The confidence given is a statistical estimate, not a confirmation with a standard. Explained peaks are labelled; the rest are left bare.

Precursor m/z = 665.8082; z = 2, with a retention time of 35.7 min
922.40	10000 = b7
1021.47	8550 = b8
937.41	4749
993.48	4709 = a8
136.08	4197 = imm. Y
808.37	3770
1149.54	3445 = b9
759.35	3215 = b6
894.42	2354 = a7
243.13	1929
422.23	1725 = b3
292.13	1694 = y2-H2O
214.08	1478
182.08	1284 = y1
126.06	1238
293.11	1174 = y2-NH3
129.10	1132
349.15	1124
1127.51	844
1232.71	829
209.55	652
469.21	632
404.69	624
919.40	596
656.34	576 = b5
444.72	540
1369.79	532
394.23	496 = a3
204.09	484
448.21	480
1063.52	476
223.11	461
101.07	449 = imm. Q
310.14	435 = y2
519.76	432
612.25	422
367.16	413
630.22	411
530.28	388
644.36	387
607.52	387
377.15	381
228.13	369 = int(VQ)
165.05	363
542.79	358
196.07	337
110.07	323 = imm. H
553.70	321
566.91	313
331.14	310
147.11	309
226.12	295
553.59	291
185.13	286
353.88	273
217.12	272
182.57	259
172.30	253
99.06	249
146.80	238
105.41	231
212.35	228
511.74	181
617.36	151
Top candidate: RQHPHCYVQY
Reliability: 99%
Chemical formula: C59H83N19O15S | Calculated monoisotopic mass: 1329.6037 Da | Precursor mass error: -1.4 ppm | Cleavages seen: 6 of 9 | Neutral mass: 1329.602 Da | Order not shown by the fragments: R1-H3, P4-H5

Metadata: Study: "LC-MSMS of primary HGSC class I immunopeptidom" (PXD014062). The sample was sourced from Homo sapiens. The sample: material: ovarian tumor tissue; clinical group: high-grade serous ovarian carcinoma; extract: MHC class I immunoprecipitated peptides (W6/32). Note that the peptides were measured with no protease digestion. MS instrument: Q Exactive HF.